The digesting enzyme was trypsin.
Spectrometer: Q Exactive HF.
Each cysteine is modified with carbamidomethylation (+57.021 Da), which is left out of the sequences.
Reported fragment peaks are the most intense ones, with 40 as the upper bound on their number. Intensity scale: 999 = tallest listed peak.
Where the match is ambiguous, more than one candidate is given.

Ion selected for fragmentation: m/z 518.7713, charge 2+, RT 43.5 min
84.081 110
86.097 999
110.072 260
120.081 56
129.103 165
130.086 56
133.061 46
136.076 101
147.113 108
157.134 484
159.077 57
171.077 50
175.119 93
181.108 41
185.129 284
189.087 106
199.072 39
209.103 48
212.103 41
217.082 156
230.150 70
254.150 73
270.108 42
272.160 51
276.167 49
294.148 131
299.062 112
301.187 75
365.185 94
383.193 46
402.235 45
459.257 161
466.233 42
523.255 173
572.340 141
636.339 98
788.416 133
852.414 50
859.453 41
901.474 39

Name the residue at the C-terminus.
The residue is lysine (K).

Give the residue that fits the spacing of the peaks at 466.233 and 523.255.
The spacing comes out at 57.022. That corresponds to glycine (G), residue mass 57.021.

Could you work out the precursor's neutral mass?
1035.528 Da, where the mass equals 2 times (m/z − 1.00728).

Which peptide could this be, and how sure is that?
- LASELGTAM[+15.9949]K (0.99)

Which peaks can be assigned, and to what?
84.081 immonium K-NH3; 86.097 immonium L/I; 129.103 y1-H2O; 130.086 y1-NH3; 147.113 y1; 157.134 a2; 159.077 internal AS; 185.129 b2; 189.087 internal SE-CO; 199.072 internal SE-H2O; 217.082 internal SE; 230.150 y2-CH4SO; 254.150 b3-H2O; 272.160 b3; 294.148 y2; 301.187 y3-CH4SO; 365.185 y3; 383.193 y7++; 402.235 y4-CH4SO; 459.257 y5-CH4SO; 466.233 y4; 523.255 y5; 572.340 y6-CH4SO; 636.339 y6; 788.416 y8-CH4SO; 852.414 y8; 859.453 y9-CH4SO

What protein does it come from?
Pyridoxal 5'-phosphate synthase subunit PdxS (pdxS, P60797), residues 268 to 277.

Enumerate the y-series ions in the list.
y1, y2, y3, y4, y5, y6, y7 and y8.

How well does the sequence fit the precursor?
The theoretical value, m/z 518.7708, yields a relative error of +1.0 ppm.

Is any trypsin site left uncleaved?
Missed sites: 0.